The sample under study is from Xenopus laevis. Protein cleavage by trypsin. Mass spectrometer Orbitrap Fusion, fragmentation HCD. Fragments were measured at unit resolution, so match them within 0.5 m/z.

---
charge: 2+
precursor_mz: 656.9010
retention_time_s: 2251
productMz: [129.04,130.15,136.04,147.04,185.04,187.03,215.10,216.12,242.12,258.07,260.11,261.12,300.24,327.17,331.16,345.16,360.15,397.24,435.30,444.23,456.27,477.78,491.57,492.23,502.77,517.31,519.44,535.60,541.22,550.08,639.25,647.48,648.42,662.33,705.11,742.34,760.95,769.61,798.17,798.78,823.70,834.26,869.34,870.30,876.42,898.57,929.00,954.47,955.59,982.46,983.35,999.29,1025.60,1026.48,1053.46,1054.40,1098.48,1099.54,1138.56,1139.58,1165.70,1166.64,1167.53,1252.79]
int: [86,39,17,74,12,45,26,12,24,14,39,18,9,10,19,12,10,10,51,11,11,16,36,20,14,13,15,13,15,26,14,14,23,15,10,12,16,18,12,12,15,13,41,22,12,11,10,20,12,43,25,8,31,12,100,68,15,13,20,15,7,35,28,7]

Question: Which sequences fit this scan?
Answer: TIVERAAQLAIK (prob. 99%)

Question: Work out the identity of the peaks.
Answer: 147.04 [y1], 260.11 [y2], 331.16 [y3], 444.23 [y4], 1098.48 [y10], 215.10 [b2], 869.34 [b8], 435.30 [b8^2+], 982.46 [b9], 1053.46 [b10], 1166.64 [b11], 129.04 [y1-18], 242.12 [y2-18], 187.03 [a2], 954.47 [a9], 870.30 [b8 iso1], 983.35 [b9 iso1], 1054.40 [b10 iso1], 1099.54 [y10 iso1], 1167.53 [b11 iso1]